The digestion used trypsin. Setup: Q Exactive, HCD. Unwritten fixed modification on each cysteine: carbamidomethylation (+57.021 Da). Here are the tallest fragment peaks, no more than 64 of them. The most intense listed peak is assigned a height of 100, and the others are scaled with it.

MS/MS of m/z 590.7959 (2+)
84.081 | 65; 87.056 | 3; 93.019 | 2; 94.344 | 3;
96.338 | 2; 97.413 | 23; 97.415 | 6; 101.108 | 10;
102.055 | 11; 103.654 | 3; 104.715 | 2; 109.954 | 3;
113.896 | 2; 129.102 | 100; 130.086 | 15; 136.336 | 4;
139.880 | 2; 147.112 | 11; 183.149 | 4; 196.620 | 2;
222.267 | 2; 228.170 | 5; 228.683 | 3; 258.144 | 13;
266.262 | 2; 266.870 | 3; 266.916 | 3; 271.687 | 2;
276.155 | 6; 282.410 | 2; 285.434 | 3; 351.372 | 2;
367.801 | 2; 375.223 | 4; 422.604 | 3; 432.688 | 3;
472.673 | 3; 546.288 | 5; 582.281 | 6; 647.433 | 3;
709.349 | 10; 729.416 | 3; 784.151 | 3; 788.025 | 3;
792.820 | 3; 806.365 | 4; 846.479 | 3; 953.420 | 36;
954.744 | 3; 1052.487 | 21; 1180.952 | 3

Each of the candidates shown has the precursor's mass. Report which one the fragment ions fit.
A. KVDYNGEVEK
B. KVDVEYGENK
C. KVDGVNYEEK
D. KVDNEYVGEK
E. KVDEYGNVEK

E, that is, KVDEYGNVEK.

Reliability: 0.99
Peak identities:
| m/z | ion |
|---|---|
| 147.112 | y1 +K |
| 276.155 | y2 +E |
| 375.223 | y3 +V |
| 546.288 | y5 +GN |
| 709.349 | y6 +Y |
| 953.420 | y8 +DE |
| 1052.487 | y9 +V |
| 228.170 | b2 +KV |
| 806.365 | b7 |
| 129.102 | y1-H2O |
| 130.086 | y1-NH3 |
| 258.144 | y2-H2O |
| 101.108 | a1 |
| 582.281 | prec-NH3(2+) |
| 84.081 | imm K-NH3 |
| 87.056 | imm N |
| 102.055 | imm E |